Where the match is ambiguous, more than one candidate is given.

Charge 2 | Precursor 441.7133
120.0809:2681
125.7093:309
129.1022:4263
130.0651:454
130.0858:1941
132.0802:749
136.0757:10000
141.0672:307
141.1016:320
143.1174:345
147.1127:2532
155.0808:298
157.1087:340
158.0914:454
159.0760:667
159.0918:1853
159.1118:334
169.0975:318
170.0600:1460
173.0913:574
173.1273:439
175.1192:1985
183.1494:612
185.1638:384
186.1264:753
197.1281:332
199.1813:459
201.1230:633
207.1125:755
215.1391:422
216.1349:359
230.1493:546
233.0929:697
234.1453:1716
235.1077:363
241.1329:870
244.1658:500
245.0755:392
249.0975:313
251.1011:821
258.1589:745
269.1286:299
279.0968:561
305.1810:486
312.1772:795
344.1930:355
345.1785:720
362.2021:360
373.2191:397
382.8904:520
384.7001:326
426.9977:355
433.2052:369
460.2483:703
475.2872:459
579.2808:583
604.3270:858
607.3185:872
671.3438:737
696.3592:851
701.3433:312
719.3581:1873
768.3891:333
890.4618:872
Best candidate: YDEIQSK (confidence 99%)
Chemical formula: C38H59N9O15; Monoisotopic mass: 881.4131 Da; Explained intensity: 47%; Bond coverage: 6 of 6; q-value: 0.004; Neutral mass: 881.412 Da
Matched peaks: 129.10 (y(1)-H2O), 130.09 (y(1)-NH3), 136.08 (imm. Y), 147.11 (y(1)), 216.13 (y(2)-H2O), 234.15 (y(2)), 251.10 (a(2)), 279.10 (b(2)), 344.19 (y(3)-H2O), 345.18 (y(3)-NH3), 362.20 (y(3)), 433.21 (precursor-NH3²⁺), 475.29 (y(4)), 604.33 (y(5)), 701.34 (y(6)-H2O), 719.36 (y(6))

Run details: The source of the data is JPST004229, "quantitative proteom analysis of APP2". The biological material was derived from Arabidopsis thaliana. enzyme=trypsin. Precursors were fragmented using HCD; instrument: Orbitrap Exploris 480.